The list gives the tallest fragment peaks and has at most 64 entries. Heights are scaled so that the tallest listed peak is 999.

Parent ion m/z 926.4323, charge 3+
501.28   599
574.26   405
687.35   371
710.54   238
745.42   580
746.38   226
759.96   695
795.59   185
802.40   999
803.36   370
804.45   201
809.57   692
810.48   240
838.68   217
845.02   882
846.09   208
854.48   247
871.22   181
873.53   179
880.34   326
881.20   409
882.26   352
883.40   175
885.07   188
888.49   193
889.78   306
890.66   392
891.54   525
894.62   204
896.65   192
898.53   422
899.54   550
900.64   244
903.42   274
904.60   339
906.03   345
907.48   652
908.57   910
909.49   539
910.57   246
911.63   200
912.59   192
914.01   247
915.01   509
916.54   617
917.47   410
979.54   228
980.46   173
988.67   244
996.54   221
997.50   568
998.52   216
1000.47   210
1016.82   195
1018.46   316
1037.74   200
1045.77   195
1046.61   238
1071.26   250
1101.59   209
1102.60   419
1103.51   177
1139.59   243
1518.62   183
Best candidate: VLGENGQEAVGSM[Oxidation]GDDTPFAVLSSQPR (0.60) / something else (0.40)
Measured neutral mass: 2776.275 Da
Peak identities: 574.26 y5, 687.35 y6, 1101.59 y10, 745.42 y14²⁺, 890.66 y17²⁺, 898.53 b9, 997.50 b10, 996.54 b20²⁺, 1102.60 b22²⁺, 979.54 b10-H2O, 998.52 b10 iso1

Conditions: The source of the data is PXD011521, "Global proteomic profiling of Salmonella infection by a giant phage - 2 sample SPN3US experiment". Cleavage enzyme: trypsin. Mass spectrometer used: LTQ Orbitrap Velos. Low-resolution MS/MS; allow 0.5 m/z on fragment masses.